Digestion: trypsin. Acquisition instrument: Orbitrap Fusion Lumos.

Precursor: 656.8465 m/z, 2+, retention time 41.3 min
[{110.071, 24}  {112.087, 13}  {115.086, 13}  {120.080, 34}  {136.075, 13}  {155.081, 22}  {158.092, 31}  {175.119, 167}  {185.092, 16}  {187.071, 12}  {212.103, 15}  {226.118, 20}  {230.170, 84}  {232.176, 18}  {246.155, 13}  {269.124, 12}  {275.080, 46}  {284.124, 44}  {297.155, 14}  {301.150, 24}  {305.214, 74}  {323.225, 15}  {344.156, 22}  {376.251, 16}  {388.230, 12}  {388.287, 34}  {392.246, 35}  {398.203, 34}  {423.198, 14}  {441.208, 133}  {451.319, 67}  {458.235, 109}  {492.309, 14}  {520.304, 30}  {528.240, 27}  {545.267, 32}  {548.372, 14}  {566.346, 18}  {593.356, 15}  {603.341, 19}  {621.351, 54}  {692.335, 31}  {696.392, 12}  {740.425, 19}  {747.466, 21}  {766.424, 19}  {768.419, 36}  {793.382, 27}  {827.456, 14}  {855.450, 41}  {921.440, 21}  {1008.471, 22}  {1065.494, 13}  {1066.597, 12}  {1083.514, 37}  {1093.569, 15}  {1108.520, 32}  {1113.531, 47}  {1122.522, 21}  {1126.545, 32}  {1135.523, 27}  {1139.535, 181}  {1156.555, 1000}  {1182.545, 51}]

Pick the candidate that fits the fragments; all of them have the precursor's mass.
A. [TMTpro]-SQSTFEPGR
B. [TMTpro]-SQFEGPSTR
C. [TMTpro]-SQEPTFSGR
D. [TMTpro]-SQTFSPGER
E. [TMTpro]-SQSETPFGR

Option D. b and y ions matched: 7 for A, 5 for B, 5 for C, 11 for D and 5 for E.

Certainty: 99%
Peaks accounted for:
ion	m/z
y1	175.12
y4	458.24
y5	545.27
y6	692.34
y7	793.38
y8	921.44
b1	392.25
b2	520.30
b3	621.35
b4	768.42
b5	855.45
y1-NH3	158.09
y3-NH3	344.16
y4-NH3	441.21
y5-NH3	528.24
b3-H2O	603.34
a2	492.31
a3	593.36
a4	740.43
a5	827.46
internal PGE	284.12
immonium R-NH3	112.09
immonium F	120.08
intact tag	305.21